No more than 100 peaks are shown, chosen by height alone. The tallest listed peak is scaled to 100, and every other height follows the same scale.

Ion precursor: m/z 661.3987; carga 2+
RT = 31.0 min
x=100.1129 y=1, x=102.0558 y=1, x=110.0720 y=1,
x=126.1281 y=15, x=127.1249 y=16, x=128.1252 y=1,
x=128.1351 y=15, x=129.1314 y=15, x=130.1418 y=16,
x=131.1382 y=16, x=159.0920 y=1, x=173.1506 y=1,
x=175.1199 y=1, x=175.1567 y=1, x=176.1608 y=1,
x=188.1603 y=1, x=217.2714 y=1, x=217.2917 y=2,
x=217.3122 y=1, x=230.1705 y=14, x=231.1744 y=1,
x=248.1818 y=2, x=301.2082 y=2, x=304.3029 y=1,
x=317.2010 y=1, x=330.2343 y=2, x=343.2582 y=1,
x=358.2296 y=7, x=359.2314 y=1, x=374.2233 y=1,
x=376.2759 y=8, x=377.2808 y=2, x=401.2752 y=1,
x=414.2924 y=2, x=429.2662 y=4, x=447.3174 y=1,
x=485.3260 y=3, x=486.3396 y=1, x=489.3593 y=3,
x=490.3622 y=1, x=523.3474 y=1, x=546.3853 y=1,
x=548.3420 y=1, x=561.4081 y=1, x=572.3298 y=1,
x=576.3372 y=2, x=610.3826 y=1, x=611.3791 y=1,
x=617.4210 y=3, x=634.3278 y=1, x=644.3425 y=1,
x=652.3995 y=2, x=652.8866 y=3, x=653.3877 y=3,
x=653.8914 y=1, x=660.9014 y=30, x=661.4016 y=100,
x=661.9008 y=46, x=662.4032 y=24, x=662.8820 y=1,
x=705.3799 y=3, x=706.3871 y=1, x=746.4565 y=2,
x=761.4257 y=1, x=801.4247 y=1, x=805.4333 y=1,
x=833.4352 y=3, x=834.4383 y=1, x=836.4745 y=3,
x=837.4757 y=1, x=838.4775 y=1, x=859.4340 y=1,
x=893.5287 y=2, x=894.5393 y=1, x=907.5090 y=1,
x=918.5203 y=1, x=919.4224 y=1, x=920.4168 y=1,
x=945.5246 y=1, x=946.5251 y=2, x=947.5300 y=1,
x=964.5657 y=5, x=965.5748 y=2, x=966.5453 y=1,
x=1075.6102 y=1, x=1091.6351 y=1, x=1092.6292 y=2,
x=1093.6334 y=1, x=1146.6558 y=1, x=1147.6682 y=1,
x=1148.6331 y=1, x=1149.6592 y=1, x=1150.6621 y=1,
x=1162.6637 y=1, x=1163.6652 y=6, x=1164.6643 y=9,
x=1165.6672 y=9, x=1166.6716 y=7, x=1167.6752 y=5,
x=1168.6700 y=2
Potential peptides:
1. [+229.1629]-QAFEQIK[+229.1629] - confident
Modified residues: a TMT 6/10/11-plex tag on the N-terminus and a TMT 6/10/11-plex tag on K7
Chemical formula: C55[13C]8H102N12[15N]2O16
Theoretical neutral mass: 1320.7807 Da
Precursor mass error: +1.6 ppm
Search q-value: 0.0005
Source protein: Structural maintenance of chromosomes protein 1A (Smc1a, Q9Z1M9)
Location: 1057-1063
Organism: Rattus norvegicus
Precursor neutral mass: 1320.783 Da
Order not fixed by the main ion series: none
Marked peaks:
102.0558,imm E
126.1281,tag reporter
127.1249,tag reporter
128.1252,tag reporter
128.1351,tag reporter
129.1314,tag reporter
130.1418,tag reporter
131.1382,tag reporter
230.1705,cleaved tag
231.1744,cleaved tag iso1
330.2343,a1
358.2296,b1
359.2314,b1 iso1
376.2759,y1
377.2808,y1 iso1
401.2752,a2
429.2662,b2
489.3593,y2
490.3622,y2 iso1
548.3420,a3
576.3372,b3
617.4210,y3
652.3995,prec-H2O(2+)
652.8866,prec-NH3(2+)
653.3877,prec-NH3(2+) iso1
653.8914,prec-NH3(2+) iso2
661.4016,prec(2+)
661.9008,prec(2+) iso1
662.4032,prec(2+) iso2
705.3799,b4
706.3871,b4 iso1
746.4565,y4
833.4352,b5
834.4383,b5 iso1
893.5287,y5
894.5393,y5 iso1
918.5203,a6
946.5251,b6
947.5300,b6 iso1
964.5657,y6
965.5748,y6 iso1

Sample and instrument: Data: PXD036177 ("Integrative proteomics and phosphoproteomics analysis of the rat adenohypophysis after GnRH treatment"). The specimen is from Rattus norvegicus. Proteolytic enzyme: trypsin. Precursors were fragmented using HCD; instrument: Q Exactive HF.